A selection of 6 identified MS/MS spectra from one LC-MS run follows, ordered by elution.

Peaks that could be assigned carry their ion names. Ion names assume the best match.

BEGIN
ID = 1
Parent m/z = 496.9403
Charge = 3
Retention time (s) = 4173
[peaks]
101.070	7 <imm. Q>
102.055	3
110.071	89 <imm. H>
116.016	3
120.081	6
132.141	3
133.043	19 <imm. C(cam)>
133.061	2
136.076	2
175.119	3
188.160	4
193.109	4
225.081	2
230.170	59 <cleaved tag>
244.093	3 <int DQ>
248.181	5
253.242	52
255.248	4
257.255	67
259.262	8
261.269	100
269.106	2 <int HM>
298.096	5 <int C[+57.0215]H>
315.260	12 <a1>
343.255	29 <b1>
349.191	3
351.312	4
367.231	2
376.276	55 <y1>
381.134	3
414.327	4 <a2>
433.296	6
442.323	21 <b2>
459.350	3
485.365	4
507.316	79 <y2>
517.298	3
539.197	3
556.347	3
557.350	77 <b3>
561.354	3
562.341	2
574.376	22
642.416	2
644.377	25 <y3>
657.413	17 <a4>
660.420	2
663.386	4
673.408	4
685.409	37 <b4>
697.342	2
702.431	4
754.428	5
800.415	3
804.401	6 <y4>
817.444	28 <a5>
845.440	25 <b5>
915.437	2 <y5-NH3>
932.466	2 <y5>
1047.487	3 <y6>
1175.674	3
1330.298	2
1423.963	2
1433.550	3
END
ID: [+229.1629]-LVDQC[+57.0215]HMK[+229.1629] - 0.99
Elemental formula: C58[13C]8H111N15[15N]2O17S2
Matched intensity: 62%

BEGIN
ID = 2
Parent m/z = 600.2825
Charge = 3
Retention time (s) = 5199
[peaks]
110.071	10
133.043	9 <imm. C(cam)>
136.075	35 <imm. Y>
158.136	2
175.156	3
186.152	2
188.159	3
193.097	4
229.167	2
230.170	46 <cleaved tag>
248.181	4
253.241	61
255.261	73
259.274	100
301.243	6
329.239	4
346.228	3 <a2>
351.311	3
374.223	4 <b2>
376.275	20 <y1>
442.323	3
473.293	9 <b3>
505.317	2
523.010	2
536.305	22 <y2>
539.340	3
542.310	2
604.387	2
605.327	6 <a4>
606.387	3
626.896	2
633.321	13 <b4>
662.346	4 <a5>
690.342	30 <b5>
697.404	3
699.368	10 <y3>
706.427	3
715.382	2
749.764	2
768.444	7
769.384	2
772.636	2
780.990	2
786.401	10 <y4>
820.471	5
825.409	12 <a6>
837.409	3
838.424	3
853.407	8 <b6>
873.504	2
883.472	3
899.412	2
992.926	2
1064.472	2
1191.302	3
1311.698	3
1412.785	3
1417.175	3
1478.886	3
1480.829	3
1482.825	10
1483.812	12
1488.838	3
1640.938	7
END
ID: [+229.1629]-GSVC[+57.0215]GYC[+57.0215]SYC[+57.0215]K[+229.1629] - 0.99
Elemental formula: C70[13C]8H121N17[15N]2O23S3
Matched intensity: 38%

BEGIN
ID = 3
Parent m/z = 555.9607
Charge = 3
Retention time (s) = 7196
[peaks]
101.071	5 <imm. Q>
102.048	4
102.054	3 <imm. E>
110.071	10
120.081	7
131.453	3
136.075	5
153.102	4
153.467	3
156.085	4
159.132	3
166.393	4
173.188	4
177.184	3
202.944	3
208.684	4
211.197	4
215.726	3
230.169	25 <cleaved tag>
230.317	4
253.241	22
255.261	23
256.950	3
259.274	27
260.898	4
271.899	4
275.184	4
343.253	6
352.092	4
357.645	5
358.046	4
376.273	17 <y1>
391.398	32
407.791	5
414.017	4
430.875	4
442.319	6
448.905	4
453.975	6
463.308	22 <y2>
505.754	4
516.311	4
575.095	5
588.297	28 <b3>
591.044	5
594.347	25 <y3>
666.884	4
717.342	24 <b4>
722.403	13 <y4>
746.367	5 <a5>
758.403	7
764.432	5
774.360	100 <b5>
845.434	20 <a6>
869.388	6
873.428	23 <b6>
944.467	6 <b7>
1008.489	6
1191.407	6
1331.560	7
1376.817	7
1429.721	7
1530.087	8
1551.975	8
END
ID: [+229.1629]-GWDEGVAQMSK[+229.1629] - 0.99
Elemental formula: C67[13C]8H118N16[15N]2O22S
Matched intensity: 49%

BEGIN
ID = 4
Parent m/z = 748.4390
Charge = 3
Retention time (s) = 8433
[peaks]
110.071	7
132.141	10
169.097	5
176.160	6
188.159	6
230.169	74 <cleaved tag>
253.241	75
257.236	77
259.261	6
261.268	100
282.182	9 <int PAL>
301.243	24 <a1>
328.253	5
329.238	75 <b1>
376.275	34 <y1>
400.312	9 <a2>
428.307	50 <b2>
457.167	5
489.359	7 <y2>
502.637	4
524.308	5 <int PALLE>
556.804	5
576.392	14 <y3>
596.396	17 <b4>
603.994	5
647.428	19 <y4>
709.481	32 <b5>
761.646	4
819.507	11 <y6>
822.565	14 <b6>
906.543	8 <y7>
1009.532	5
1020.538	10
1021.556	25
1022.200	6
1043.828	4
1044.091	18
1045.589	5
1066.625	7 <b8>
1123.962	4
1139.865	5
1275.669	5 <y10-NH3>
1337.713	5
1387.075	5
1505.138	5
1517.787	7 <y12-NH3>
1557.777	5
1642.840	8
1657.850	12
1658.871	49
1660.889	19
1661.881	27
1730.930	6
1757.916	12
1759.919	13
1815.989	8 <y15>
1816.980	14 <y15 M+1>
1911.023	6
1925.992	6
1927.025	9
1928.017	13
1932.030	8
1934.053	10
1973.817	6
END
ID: [+229.1629]-VVPALLEDRDSATASLK[+229.1629] - 0.99
Elemental formula: C93[13C]8H173N23[15N]2O31
Matched intensity: 41%

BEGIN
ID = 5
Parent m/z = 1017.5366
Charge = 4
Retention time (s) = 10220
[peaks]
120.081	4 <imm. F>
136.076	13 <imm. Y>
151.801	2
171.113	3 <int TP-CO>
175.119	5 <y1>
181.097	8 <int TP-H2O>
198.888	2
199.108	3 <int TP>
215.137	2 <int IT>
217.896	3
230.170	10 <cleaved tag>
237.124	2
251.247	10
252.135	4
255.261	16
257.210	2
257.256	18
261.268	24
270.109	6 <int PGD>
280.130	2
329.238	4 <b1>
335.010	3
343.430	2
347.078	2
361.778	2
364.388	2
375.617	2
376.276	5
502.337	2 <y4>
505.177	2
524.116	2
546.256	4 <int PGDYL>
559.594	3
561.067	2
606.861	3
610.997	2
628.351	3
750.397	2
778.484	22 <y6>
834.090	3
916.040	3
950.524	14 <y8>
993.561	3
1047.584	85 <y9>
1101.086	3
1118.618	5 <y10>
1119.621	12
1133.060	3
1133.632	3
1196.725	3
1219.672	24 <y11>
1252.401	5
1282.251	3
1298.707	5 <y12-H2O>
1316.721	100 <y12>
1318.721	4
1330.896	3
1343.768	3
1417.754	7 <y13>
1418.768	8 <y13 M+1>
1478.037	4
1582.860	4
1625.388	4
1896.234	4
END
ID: [+229.1629]-VK[+229.1629]LEC[+57.0215]AEK[+229.1629]DEGYEFTYTPTAPGDYLITIR - 0.90
Elemental formula: C176[13C]12H291N38[15N]3O56S
Matched intensity: 64%

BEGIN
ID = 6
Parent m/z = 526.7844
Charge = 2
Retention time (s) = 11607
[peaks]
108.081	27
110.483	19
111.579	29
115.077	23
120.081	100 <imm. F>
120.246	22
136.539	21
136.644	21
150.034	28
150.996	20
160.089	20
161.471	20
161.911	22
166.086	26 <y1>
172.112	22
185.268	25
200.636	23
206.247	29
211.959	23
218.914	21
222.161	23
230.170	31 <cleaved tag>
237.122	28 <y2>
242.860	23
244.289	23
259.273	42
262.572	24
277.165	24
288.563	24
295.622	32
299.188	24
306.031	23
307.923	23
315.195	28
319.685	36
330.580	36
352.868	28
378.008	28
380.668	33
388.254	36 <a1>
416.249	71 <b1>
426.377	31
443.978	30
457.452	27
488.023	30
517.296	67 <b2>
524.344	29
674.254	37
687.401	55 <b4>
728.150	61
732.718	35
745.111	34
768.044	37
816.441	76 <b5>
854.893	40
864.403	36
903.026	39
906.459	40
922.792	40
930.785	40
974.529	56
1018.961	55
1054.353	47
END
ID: [+229.1629]-WTLGEAF - 0.98
Elemental formula: C48[13C]4H74N9[15N]O13
Matched intensity: 23%

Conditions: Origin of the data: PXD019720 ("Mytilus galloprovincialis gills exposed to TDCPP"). In terms of species, the sample is from Mytilus galloprovincialis. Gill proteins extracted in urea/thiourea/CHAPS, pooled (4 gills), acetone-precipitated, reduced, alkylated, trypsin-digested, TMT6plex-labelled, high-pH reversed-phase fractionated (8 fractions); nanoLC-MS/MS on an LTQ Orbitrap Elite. Sample details: run type: fraction series; material: gills; mixed conditions: control, solvent control (acetone) and TDCPP 10 µg/L at 7 and 28 days; extract: high pH reversed-phase peptide fraction; fraction: fraction 5. The digesting enzyme was trypsin. The peptides were measured on LTQ Orbitrap Elite.